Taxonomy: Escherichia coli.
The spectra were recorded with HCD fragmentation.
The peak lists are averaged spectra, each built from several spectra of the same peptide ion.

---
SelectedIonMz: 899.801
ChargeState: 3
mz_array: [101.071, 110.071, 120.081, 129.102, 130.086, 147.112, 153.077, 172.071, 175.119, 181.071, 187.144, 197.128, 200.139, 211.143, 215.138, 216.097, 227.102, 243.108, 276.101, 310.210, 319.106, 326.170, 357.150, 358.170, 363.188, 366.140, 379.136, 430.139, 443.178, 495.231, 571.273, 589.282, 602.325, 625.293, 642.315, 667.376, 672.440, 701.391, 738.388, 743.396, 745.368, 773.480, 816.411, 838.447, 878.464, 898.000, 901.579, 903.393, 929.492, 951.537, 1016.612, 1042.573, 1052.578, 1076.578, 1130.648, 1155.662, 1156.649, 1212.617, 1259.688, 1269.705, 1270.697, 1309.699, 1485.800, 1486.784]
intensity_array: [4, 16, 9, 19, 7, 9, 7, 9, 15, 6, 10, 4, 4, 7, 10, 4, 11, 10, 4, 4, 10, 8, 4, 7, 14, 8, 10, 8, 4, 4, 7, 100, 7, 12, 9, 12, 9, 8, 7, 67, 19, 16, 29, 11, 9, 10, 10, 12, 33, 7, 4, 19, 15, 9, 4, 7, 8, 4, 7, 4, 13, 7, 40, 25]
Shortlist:
1. (carb)-QM(ox)QVGGKDPLVPEENDKTTVIALR, probability 0.99
Modifications: carbamylation on the N-terminus and oxidation on M2
Elemental formula: C114H193N33O40S
Monoisotopic mass: 2696.3803 Da
Cleavages seen: 12 of 23
Source protein: DNA-directed RNA polymerase subunit omega (rpoZ, P0A800)
Protein positions: 29-52
Protein's organism: Escherichia coli
Stretches of unproven order: Q3-V4, G5-D8, P9-V11, P12-E13, T19-L23
Fragment ions: immonium Q at 101.071, b1 at 172.071, y1 at 175.119, PLV internal at 310.210, b2 at 319.106, DPL internal at 326.170, NDK internal at 358.170, b3-NH3 at 430.139, y6 at 672.440, y13(2+) at 743.396, y7 at 773.480, precursor-CH4SO(3+) at 878.464, y16(2+) at 898.000, y8 at 901.579, b8 at 903.393, y9 at 1016.612, y20(2+) at 1076.578, y10 at 1130.648, b11 at 1212.617, y11 at 1259.688, y13 at 1485.800, y13 M+1 at 1486.784